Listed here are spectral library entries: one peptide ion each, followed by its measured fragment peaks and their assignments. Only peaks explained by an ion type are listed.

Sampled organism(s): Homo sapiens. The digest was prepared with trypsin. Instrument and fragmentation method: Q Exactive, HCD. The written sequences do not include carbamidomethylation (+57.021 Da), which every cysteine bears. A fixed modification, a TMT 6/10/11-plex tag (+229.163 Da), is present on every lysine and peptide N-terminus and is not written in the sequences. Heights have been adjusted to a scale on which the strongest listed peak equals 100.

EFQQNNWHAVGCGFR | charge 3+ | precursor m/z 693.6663
101.071 | 10 [Q immonium]; 110.072 | 94 [H immonium]; 120.081 | 15 [F immonium]; 159.092 | 38 [W immonium]; 175.119 | 19 [y1]; 230.170 | 100 [whole tag];
331.218 | 9 [a1]; 359.212 | 13 [b1]; 506.280 | 16 [b2]; 596.261 | 17 [y5]; 606.341 | 8 [a3]; 634.339 | 24 [b3];
695.327 | 24 [y6]; 762.399 | 13 [b4]; 766.367 | 47 [y7]; 876.443 | 16 [b5]; 903.424 | 28 [y8]; 990.482 | 24 [b6]
Certainty: 99%

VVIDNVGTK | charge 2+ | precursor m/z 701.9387
230.171 | 100 [whole tag]; 301.245 | 19 [a1]; 329.239 | 35 [b1]; 376.277 | 80 [y1]; 400.317 | 2 [a2]; 428.308 | 31 [b2];
477.327 | 6 [y2]; 534.347 | 22 [y3]; 541.391 | 9 [b3]; 633.413 | 5 [y4]; 656.419 | 21 [b4]; 692.933 | 3 [parent-H2O 2+];
693.432 | 5 [parent-NH3 2+]; 747.458 | 24 [y5]; 770.463 | 10 [b5]; 862.480 | 15 [y6]; 869.527 | 7 [b6]; 926.559 | 2 [b7];
975.568 | 14 [y7]; 1027.607 | 3 [b8]; 1074.640 | 13 [y8]
Certainty: 99%

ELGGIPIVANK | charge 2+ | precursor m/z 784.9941
230.171 | 100 [whole tag]; 331.219 | 10 [a1]; 359.213 | 23 [b1]; 376.277 | 28 [y1]; 472.300 | 7 [b2]; 490.317 | 9 [y2];
529.321 | 10 [b3]; 558.344 | 4 [a4]; 561.358 | 17 [y3]; 586.341 | 40 [b4]; 660.429 | 11 [y4]; 671.431 | 27 [a5];
699.426 | 33 [b5]; 870.563 | 41 [y6]; 909.568 | 7 [b7]; 1008.628 | 5 [b8]; 1097.704 | 4 [y9]
Certainty: 99%

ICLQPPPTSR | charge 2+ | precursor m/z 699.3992
101.072 | 5 [Q immonium]; 112.087 | 3 [R-NH3 immonium]; 158.093 | 3 [y1-NH3]; 175.120 | 14 [y1]; 230.171 | 100 [whole tag]; 315.260 | 13 [a1];
343.256 | 18 [b1]; 443.224 | 3 [y4-NH3]; 460.252 | 4 [y4]; 475.291 | 4 [a2]; 503.287 | 22 [b2]; 540.277 | 8 [y5-NH3];
557.308 | 6 [y5]; 588.372 | 7 [a3]; 616.373 | 15 [b3]; 637.333 | 14 [y6-NH3]; 654.360 | 28 [y6]; 690.399 | 3 [parent-H2O 2+];
690.884 | 3 [parent-NH3 2+]; 716.435 | 8 [a4]; 744.430 | 30 [b4]; 765.389 | 3 [y7-NH3]; 782.417 | 4 [y7]; 895.508 | 6 [y8];
1055.538 | 13 [y9]
Certainty: 90%

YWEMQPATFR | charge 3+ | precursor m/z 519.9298
101.071 | 25 [Q immonium]; 102.055 | 12 [E immonium]; 104.053 | 49 [M immonium]; 120.081 | 25 [F immonium]; 136.075 | 6 [Y immonium]; 141.102 | 9 [int PA-CO];
158.092 | 7 [y1-NH3]; 159.091 | 9 [W immonium]; 169.097 | 13 [int PA]; 175.119 | 31 [y1]; 221.129 | 9 [int TF-CO]; 230.170 | 52 [whole tag];
249.123 | 5 [int TF]; 252.135 | 5 [int PAT-H2O]; 270.145 | 8 [int PAT]; 296.166 | 7 [y5 2+]; 305.161 | 10 [y2-NH3]; 322.188 | 6 [y2];
365.239 | 14 [a1]; 393.233 | 42 [b1]; 423.236 | 11 [y3]; 494.272 | 19 [y4]; 551.318 | 12 [a2]; 574.299 | 9 [y5-NH3];
579.311 | 39 [b2]; 591.326 | 85 [y5]; 680.359 | 23 [a3]; 702.358 | 15 [y6-NH3]; 708.355 | 100 [b3]; 811.397 | 5 [a4];
839.396 | 14 [b4]
Certainty: 99%